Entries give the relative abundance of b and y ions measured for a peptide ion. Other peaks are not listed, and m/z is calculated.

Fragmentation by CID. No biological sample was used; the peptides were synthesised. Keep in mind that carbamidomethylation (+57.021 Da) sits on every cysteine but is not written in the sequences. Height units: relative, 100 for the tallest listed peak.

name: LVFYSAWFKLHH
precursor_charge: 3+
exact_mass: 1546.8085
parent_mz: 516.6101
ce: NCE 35
mz: [156.08,213.16,267.66,293.14,341.20,360.23,406.22,434.23,469.75,523.29,534.31,594.80,610.32,628.35,668.34,681.36,681.38,696.88,717.87,867.44,867.46,1014.51,1025.53,1255.69]
rel_int: [1,13,1,1,1,2,1,1,1,1,1,8,1,1,100,1,1,2,6,1,1,1,1,1]
ann: ["y1","b2","y4 2+","y2","y5 2+","b3","y3","y6 2+","y7 2+","b4","y4","y9 2+","b5","b10 2+","y10 2+","b6","y5","b11 2+","y11 2+","b7","y6","b8","y8","b10"]

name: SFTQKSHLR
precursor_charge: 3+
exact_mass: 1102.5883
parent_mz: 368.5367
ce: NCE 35
mz: [175.12,213.13,235.11,256.65,288.20,296.66,320.70,336.16,384.73,425.26,435.25,464.21,465.25,508.79,512.29,592.31,640.39,679.34,768.45,816.40]
rel_int: [1,1,9,2,2,1,3,1,3,2,100,1,1,5,3,1,3,1,1,1]
ann: ["y1","y3 2+","b2","y4 2+","y2","b5 2+","y5 2+","b3","y6 2+","y3","y7 2+","b4","b8 2+","y8 2+","y4","b5","y5","b6","y6","b7"]

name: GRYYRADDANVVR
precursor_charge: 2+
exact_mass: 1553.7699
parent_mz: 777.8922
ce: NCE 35
mz: [274.19,337.19,373.26,377.19,384.20,441.71,487.30,499.23,508.27,540.26,558.34,589.80,591.77,641.30,671.33,673.36,690.84,696.36,749.38,767.39,788.39,859.43,882.42,997.45,1015.53,1068.49,1178.59,1182.53,1281.60,1341.65,1380.67]
rel_int: [1,1,1,1,1,5,1,7,1,2,75,1,1,2,3,100,18,5,3,1,3,5,76,35,1,1,1,1,1,1,6]
ann: ["y2","y6 2+","y3","b3","b6 2+","b7 2+","y4","b8 2+","y9 2+","b4","y5","y10 2+","b10 2+","b11 2+","y11 2+","y6","b12 2+","b5","y12 2+","b6","y7","y8","b7","b8","y9","b9","y10","b10","b11","y11","b12"]

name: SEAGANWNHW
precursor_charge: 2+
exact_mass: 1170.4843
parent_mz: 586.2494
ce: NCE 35
mz: [205.10,217.08,288.12,342.16,345.14,414.18,416.18,442.69,456.20,478.21,484.20,530.22,542.73,642.28,716.30,756.32,827.36,830.34,884.38,955.42,967.40,1084.46]
rel_int: [5,39,18,14,5,3,27,1,29,100,7,17,5,39,9,59,20,8,57,83,12,1]
ann: ["y1","b2","b3","y2","b4","y6 2+","b5","y7 2+","y3","y8 2+","b9 2+","b6","y9 2+","y4","b7","y5","y6","b8","y7","y8","b9","y9"]

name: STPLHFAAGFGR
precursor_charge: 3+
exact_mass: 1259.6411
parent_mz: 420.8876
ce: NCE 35
mz: [175.12,189.09,190.11,218.62,232.14,254.14,286.14,289.66,342.18,363.19,377.70,379.21,399.22,413.22,431.72,436.23,441.73,488.26,507.27,515.26,543.77,578.30,587.31,683.35,725.37,754.39,825.43,862.43,882.45,975.52,1086.54]
rel_int: [6,100,10,9,9,8,2,3,4,24,15,16,11,6,9,47,6,13,66,7,4,22,2,1,4,3,1,1,1,1,1]
ann: ["y1","b2","y3 2+","y4 2+","y2","y5 2+","b3","y6 2+","b6 2+","y7 2+","b7 2+","y3","b4","b8 2+","y8 2+","y4","b9 2+","y9 2+","y5","b10 2+","b11 2+","y6","y11 2+","b6","y7","b7","b8","y8","b9","y9","b11"]

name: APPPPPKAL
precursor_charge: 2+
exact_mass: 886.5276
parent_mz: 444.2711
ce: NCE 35
mz: [132.10,169.10,203.14,263.17,266.15,311.70,331.23,343.21,360.23,363.20,378.72,408.75,428.29,460.26,525.34,557.31,622.39,685.40,719.45,756.44,816.50]
rel_int: [1,16,1,1,6,2,1,1,100,1,9,18,1,1,2,3,13,1,60,8,1]
ann: ["y1","b2","y2","y5 2+","b3","y6 2+","y3","b7 2+","y7 2+","b4","b8 2+","y8 2+","y4","b5","y5","b6","y6","b7","y7","b8","y8"]

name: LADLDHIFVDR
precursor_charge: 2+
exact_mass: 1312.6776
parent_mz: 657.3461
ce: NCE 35
mz: [185.13,290.15,300.16,325.19,333.17,389.21,393.72,413.24,451.23,463.24,507.77,512.78,528.27,536.28,565.29,570.29,600.80,649.37,665.33,778.41,786.43,901.45,925.48,1014.54,1024.55,1129.56,1139.57,1200.60]
rel_int: [1,8,26,1,1,14,21,3,10,1,34,1,11,100,92,1,53,45,23,45,81,68,14,14,11,19,27,3]
ann: ["b2","y2","b3","y5 2+","b6 2+","y3","y6 2+","b4","y7 2+","b8 2+","y8 2+","b9 2+","b5","y4","y9 2+","b10 2+","y10 2+","y5","b6","b7","y6","y7","b8","y8","b9","y9","b10","y10"]

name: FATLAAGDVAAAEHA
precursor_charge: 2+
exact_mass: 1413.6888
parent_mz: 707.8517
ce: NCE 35
mz: [219.11,227.11,320.16,356.16,392.19,427.19,433.24,456.21,498.23,504.28,548.28,569.27,575.32,598.80,632.34,634.32,663.33,668.34,747.37,783.36,840.38,846.44,911.42,917.47,982.46,988.51,1059.55,1095.54,1188.59,1196.59,1267.63]
rel_int: [2,4,7,4,1,21,5,1,32,16,4,28,24,13,9,5,93,17,7,20,100,16,68,18,45,15,4,8,4,7,1]
ann: ["b2","y2","b3","y3","y8 2+","y4","b4","y10 2+","y5","b5","y12 2+","y6","b6","y13 2+","b7","y14 2+","b14 2+","y7","b8","y8","y9","b9","y10","b10","y11","b11","b12","y12","b13","y13","y14"]

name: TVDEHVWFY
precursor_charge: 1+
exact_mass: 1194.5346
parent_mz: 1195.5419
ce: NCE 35
mz: [445.19,515.23,582.25,614.30,681.32,751.36,867.40,880.40,995.43,1014.47,1094.49]
rel_int: [1,1,18,1,71,5,47,6,4,100,1]
ann: ["b4","y3","b5","y4","b6","y5","b7","y6","y7","b8","y8"]

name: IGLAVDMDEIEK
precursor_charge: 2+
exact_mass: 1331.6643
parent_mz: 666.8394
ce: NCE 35
mz: [276.16,284.20,355.23,389.24,440.19,454.30,489.73,518.28,525.24,569.33,581.79,610.30,633.31,700.37,764.35,815.40,879.38,944.44,978.44,1049.48,1057.52,1162.57,1186.57,1219.59]
rel_int: [2,8,14,4,1,19,1,5,1,6,17,3,11,3,18,5,100,2,65,36,4,5,5,7]
ann: ["y2","b3","b4","y3","y7 2+","b5","y8 2+","y4","y9 2+","b6","y10 2+","y11 2+","y5","b7","y6","b8","y7","b9","y8","y9","b10","y10","b11","y11"]

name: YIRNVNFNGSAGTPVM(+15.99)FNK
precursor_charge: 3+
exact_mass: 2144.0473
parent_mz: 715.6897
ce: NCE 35
mz: [217.13,261.16,274.15,277.15,278.13,323.69,376.19,380.71,408.22,426.72,433.26,454.24,455.23,490.75,511.26,534.26,539.78,547.30,555.26,562.77,583.29,618.81,619.80,646.37,647.32,654.33,693.33,697.84,746.37,750.35,751.38,760.41,795.90,852.43,869.42,907.48,909.45,934.96,942.96,980.49,991.50,999.98,1021.52,1067.52,1078.54,1124.54,1165.57,1236.61,1238.58,1293.63,1394.68,1499.69,1598.76]
rel_int: [1,4,1,1,1,1,15,2,6,6,3,4,4,3,5,5,5,2,12,3,20,45,15,6,16,6,10,100,1,3,68,7,13,13,3,9,56,15,7,12,8,4,7,3,3,4,7,6,2,2,2,1,1]
ann: ["b3 2+","y2","b4 2+","b2","y4 2+","b5 2+","y6 2+","b6 2+","y3","y7 2+","b3","b7 2+","y8 2+","y9 2+","b8 2+","y10 2+","b9 2+","b4","y4","y11 2+","b10 2+","b11 2+","y12 2+","b5","b12 2+","y5","y13 2+","b13 2+","b14 2+","y14 2+","y6","b6","b15 2+","y7","b16 2+","b7","y8","y17 2+","b17 2+","y9","y18 2+","b18 2+","b8","y10","b9","y11","b10","b11","y12","b12","b13","y14","y15"]

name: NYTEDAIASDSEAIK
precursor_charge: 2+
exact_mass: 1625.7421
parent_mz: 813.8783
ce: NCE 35
mz: [260.20,278.11,331.23,375.19,379.16,460.28,467.25,508.20,547.31,560.28,623.23,662.34,675.33,694.27,749.37,756.86,807.35,820.40,878.39,933.49,965.42,1004.53,1080.45,1119.55,1167.48,1248.60,1296.52,1349.64,1367.56,1480.64]
rel_int: [2,10,6,1,5,5,1,4,16,1,9,29,8,27,100,4,2,92,33,61,11,22,6,29,6,24,4,41,6,29]
ann: ["y2","b2","y3","y7 2+","b3","y4","y9 2+","b4","y5","y11 2+","b5","y6","y13 2+","b6","y7","y14 2+","b7","y8","b8","y9","b9","y10","b10","y11","b11","y12","b12","y13","b13","b14"]

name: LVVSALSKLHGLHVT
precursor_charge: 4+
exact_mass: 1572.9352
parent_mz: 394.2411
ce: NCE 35
mz: [120.07,213.16,219.13,221.79,235.14,259.49,263.65,302.18,312.23,331.19,332.18,350.22,356.19,369.23,392.57,399.26,399.76,421.58,452.77,469.28,470.30,485.63,487.62,496.29,526.30,552.83,553.34,583.38,588.35,609.88,631.86,663.36,670.41,678.41,681.40,776.44,798.51,904.54,911.59,991.57,1105.67]
rel_int: [1,42,2,1,1,1,1,1,1,1,1,2,1,6,1,1,1,31,12,1,2,5,100,13,3,13,13,1,27,1,26,1,1,12,1,1,1,1,1,1,1]
ann: ["y1","b2","y2","y6 3+","y4 2+","y7 3+","y5 2+","y8 3+","b3","y9 3+","y6 2+","b10 3+","y3","b11 3+","y11 3+","b4","b8 2+","y12 3+","y8 2+","y4","b5","b14 3+","y14 3+","y9 2+","y5","y10 2+","b11 2+","b6","y11 2+","b12 2+","y12 2+","y6","b7","b13 2+","y13 2+","y7","b8","y8","b9","y9","b11"]